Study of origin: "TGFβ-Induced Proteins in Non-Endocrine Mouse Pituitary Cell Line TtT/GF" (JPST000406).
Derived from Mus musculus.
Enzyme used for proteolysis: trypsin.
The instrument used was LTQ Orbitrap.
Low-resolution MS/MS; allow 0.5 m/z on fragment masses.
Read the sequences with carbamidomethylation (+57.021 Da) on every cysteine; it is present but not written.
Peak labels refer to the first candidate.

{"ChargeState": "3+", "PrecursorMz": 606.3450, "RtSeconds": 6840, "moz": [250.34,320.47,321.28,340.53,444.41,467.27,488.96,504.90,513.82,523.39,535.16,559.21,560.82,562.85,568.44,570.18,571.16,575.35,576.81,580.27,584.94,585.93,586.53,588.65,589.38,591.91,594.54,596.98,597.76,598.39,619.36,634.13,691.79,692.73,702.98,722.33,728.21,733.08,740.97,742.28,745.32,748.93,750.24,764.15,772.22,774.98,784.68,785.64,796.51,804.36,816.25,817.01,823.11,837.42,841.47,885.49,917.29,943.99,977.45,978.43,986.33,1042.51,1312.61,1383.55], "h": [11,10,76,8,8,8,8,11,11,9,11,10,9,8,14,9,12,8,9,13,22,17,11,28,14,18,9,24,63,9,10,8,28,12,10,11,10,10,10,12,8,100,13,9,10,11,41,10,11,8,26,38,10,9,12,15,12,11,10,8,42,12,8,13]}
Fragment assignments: 250.34 y2, 321.28 y3, 467.27 b5, 580.27 b6, 619.36 y11++, 748.93 b14++, 784.68 b15++, 977.45 y9, 1312.61 b12, 1383.55 b13
Ranked matches:
1. NAPAIIFIDELDAIAPK(+6.02) - 99%
Modifications: a heavy SILAC label on K17 | Error: +3.0 ppm | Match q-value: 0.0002 | Protein match: Transitional endoplasmic reticulum ATPase (Vcp, Q01853) | Protein's organism: Mus musculus | Order not shown by the fragments: N1-I5, F7-I8, D9-D12, P16-K17